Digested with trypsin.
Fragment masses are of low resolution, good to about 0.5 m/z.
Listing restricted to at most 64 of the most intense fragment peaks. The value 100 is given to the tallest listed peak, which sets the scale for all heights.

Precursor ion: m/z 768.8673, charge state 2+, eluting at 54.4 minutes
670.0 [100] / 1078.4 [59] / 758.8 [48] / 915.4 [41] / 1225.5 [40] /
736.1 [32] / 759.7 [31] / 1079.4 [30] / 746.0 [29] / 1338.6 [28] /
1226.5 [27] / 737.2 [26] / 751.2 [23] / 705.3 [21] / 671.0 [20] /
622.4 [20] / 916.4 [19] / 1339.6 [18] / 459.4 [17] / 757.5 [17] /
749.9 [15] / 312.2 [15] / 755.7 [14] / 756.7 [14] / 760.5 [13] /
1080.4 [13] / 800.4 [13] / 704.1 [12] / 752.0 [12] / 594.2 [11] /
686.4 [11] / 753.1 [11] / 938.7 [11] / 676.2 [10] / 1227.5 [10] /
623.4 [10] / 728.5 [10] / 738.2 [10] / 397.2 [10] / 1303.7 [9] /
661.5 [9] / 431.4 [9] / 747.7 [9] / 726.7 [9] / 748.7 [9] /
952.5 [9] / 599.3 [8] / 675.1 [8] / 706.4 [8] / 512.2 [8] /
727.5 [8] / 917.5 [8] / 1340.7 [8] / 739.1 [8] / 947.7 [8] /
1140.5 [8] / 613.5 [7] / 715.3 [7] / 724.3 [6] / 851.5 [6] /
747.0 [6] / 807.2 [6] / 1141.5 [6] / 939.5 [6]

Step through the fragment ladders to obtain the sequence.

With m/z 768.8673 and charge 2+, the precursor has a neutral mass of 1535.720 Da.

In the y series, reading runs from the C-terminus and begins at water plus a proton (19.018):
y 397.2: +378.2 = residues not identified by this step
y 512.2: +115.0 = D
y 599.3: +87.1 = S
y 686.4: +87.1 = S
y 800.4: +114.0 = N
y 915.4: +115.0 = D
y 1078.4: +163.0 = Y
y 1225.5: +147.1 = F
y 1338.6: +113.1 = L/I
Delta (MH+ - last y): 198.1 = possibly P + T, or V + V

Here is the b series, read from the N-terminus and starting from a proton (1.007):
b 312.2: +311.2 = residues not identified by this step
b 459.4: +147.2 = F
b 622.4: +163.0 = Y
b 851.5: +229.1 = possibly D + N, or K/Q + T
b 1140.5: +289.0 = possibly C + W
b 1303.7: +163.2 = Y
Subtract the last b ion from the whole peptide (MH+, less water): 215.0 = possibly K/Q + S, or N + T

Sequence with mass gaps: [198.1 Da]LFYDNSSDY[215.0 Da]. Mass does not tell L from I, so L stands for either.

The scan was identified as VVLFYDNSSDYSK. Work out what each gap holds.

Gap 198.1 -> VV (198.137)
Gap 215.0 -> SK (215.127)
Total: 1535.714 Da calculated, 1535.720 Da from the precursor.

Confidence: very strong
Explained peaks: 312.2 is b3 | 397.2 is y3 | 431.4 is a4 | 459.4 is b4 | 512.2 is y4 | 599.3 is y5 | 613.5 is y10(2+) | 622.4 is b5 | 623.4 is b5 13C | 670.0 is y11(2+) | 686.4 is y6 | 800.4 is y7 | 851.5 is b7 | 915.4 is y8 | 916.4 is y8 13C | 1078.4 is y9 | 1079.4 is y9 13C | 1140.5 is b10 | 1141.5 is b10 13C | 1225.5 is y10 | 1226.5 is y10 13C | 1303.7 is b11 | 1338.6 is y11 | 1339.6 is y11 13C